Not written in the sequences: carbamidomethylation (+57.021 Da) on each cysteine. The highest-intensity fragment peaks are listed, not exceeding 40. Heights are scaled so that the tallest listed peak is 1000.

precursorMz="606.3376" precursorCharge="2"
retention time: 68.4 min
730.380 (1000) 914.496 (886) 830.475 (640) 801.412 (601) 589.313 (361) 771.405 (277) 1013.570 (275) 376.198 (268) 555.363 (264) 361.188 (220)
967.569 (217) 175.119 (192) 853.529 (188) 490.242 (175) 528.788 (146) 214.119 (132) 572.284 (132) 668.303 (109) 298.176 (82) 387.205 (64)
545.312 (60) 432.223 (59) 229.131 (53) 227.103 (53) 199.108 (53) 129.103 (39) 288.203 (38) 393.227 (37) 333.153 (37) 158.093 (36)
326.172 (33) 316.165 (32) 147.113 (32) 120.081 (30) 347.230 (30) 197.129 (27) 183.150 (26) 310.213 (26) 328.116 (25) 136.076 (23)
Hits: {"TPVLAPSEELR": 0.99}
Molecular formula: C53H90N14O18
Explained intensity: 46%
Bonds covered: 6 of 10
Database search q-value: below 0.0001
Protein's organism: Toxoplasma gondii
Order not shown by the fragments: T1-P2, P6-E9
What each peak is:
  730.380 y6
  914.496 y8
  801.412 y7
  1013.570 y9
  175.119 y1
  298.176 b3
  199.108 b2
  288.203 y2
  158.093 y1-NH3
  197.129 PV internal
  310.213 PVL internal

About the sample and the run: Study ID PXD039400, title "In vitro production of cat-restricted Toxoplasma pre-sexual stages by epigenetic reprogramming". The study covers Homo sapiens and Toxoplasma gondii RH. The protease here was trypsin. Instrument | Q Exactive HF.